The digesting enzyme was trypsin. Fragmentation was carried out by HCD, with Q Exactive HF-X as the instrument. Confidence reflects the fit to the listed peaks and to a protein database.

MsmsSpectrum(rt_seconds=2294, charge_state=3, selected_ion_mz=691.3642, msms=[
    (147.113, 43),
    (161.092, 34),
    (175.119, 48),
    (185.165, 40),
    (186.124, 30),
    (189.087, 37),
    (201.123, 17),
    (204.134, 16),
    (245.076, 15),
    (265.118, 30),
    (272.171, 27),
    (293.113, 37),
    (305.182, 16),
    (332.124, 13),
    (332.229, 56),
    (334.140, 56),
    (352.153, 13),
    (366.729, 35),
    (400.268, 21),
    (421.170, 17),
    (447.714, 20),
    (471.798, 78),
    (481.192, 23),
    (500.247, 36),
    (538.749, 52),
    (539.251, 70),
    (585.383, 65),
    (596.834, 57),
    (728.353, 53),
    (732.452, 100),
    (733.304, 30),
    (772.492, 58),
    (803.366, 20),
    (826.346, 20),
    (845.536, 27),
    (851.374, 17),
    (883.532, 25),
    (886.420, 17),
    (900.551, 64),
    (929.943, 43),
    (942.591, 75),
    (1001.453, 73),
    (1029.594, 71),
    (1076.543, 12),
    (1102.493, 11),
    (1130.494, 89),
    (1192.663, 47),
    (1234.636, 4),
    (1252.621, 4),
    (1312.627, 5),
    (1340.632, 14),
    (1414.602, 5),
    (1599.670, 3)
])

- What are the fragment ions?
  y1 +R = 175.119, y2 +P = 272.171, y3 +K = 400.268, y5 +GK = 585.383, y6 +F = 732.452, y6²⁺ = 366.729, y7 +I = 845.536, y8 +P = 942.591, y8²⁺ = 471.798, b4 = 500.247, b6 +VE = 728.353, b8 +GT = 886.420, b9 +D = 1001.453, b10 +E = 1130.494, b12 +PI = 1340.632, internal GK = 186.124, internal DE = 245.076

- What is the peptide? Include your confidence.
  #1 RDLDVEGTDEPIFGKKPR - 99%

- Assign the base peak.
  m/z 732.452 corresponds to y6, i.e. the last 6 residues (FGKKPR), charge 1+.